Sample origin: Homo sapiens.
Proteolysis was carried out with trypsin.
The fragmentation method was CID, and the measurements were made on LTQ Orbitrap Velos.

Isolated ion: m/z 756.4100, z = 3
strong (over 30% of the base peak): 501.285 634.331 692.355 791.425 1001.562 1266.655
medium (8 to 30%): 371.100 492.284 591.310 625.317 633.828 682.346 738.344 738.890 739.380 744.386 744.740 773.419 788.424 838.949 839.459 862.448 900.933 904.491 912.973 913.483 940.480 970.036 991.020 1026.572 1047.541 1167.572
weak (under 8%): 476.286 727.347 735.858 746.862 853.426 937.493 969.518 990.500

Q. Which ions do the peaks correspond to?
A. 476.286 = y4 | 591.310 = y5 | 692.355 = y6 | 791.425 = y7 | 904.491 = y8 | 1001.562 = y9 | 501.285 = y9^2+ | 862.448 = y16^2+ | 912.973 = y17^2+ | 969.518 = y18^2+ | 1167.572 = b11 | 1266.655 = b12 | 633.828 = b12^2+ | 682.346 = b13^2+ | 738.890 = b14^2+ | 788.424 = b15^2+ | 838.949 = b16^2+ | 990.500 = b19^2+ | 773.419 = y7-H2O | 492.284 = y9-H2O^2+ | 625.317 = b12-NH3^2+ | 913.483 = y17^2+ M+1

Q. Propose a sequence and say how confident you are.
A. SEIITNMAHLGVPIVTDSTLR [firm, 99%]

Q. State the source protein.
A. Syntaxin-binding protein 1 (STXBP1, P61764), residues 437 to 457.

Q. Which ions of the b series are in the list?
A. b11, b12, b13, b14, b15, b16 and b19.

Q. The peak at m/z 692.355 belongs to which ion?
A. m/z 692.355 = y6; the last 6 residues (TDSTLR), charge 1+.